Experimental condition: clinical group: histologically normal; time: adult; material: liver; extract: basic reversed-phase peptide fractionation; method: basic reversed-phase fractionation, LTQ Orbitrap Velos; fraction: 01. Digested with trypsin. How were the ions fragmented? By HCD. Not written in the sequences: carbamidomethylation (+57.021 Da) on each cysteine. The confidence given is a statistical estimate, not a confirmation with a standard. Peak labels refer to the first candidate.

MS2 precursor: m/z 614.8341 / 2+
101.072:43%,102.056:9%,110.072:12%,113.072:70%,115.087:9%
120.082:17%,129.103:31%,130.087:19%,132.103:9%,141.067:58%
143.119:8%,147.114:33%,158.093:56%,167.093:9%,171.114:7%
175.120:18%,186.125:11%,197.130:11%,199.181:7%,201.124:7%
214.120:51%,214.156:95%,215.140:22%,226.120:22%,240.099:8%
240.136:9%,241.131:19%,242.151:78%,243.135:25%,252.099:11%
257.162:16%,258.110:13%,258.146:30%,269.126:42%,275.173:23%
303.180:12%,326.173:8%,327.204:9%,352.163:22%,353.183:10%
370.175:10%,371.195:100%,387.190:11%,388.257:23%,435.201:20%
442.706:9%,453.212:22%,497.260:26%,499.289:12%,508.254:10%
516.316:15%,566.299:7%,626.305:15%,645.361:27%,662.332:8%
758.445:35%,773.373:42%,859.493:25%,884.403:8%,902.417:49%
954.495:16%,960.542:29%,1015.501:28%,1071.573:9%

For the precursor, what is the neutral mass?
Mass (neutral) 1227.654 Da, computed as (m/z − 1.00728) × 2.

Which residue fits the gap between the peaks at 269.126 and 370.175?
Spacing 101.049 -> threonine (T), residue mass 101.048.

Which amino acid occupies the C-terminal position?
That is lysine (K).

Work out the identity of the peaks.
y1 (147.114); y2 (275.173); y3 (388.257); y4 (516.316); y5 (645.361); y6 (758.445); y7 (859.493); y8 (960.542); b1 (141.067); b2 (269.126); b3 (370.175); b8 (954.495); y1-H2O (129.103); y1-NH3 (130.087); y2-H2O (257.162); y2-NH3 (258.146); y4-NH3 (499.289); y9-NH3 (1071.573); b2-NH3 (252.099); b3-H2O (352.163); b4-H2O (453.212); b5-H2O (566.299); a1 (113.072); a2 (241.131); internal LEQ-H2O (353.183); internal LEQ (371.195); Q immonium (101.072); E immonium (102.056)

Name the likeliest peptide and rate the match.
(carb)-PQTTLEQLQK, 99%

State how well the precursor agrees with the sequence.
The theoretical m/z is 614.8302, which gives an error of +6.3 ppm.